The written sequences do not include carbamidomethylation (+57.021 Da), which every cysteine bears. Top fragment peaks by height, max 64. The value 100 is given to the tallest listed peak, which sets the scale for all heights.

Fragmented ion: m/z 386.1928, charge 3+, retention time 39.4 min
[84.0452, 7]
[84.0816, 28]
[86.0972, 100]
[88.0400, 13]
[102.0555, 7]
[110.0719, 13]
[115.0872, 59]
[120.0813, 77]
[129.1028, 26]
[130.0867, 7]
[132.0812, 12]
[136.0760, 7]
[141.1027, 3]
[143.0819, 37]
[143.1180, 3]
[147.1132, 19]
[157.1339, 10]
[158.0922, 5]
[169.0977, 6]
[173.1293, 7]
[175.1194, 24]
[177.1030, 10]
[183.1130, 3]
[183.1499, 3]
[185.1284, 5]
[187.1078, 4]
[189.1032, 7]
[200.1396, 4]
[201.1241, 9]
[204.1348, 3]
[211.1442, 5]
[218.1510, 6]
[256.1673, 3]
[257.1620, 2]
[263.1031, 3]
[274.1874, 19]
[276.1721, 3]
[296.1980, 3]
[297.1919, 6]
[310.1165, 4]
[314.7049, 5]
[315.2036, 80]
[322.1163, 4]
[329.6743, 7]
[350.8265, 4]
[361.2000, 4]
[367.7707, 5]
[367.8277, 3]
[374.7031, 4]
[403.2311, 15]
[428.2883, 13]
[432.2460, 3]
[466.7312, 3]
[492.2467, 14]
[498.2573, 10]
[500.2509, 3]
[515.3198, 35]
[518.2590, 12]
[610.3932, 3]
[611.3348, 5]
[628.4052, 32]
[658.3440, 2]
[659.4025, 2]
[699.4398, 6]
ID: KFTDFDEVR, firm, 99%
PTMs: none | Formula: C52H77N13O17 | Matched intensity: 27% | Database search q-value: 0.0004 | Order not fixed by the main ion series: K1-F2, T3-D4
Peak assignments:
ion	m/z
Imm-F	120.0813
Imm-K-NH3	84.0816
y1	175.1194
y2	274.1874
y3	403.2311
b4	492.2467
Imm-D	88.0400
y4	518.2590
Imm-E	102.0555
Imm-E-H2O	84.0452
y1-NH3	158.0922
y4-H2O	500.2509
b2	276.1721
y2-NH3	257.1620
Another precursor seems to contribute: AALSLPAK [z=2] - b2 143.0819, y1 147.1132, y2 218.1510, b3 256.1673, y3 315.2036, y4 428.2883, y5 515.3198, y6 628.4052, y7 699.4398

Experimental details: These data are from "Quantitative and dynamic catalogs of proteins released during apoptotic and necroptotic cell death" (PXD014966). Source species: Homo sapiens. Recorded for this sample: treatment: vehicle (DMSO); time: 7 h; method: label-free. Proteolysis was carried out with trypsin. Frag. method: HCD.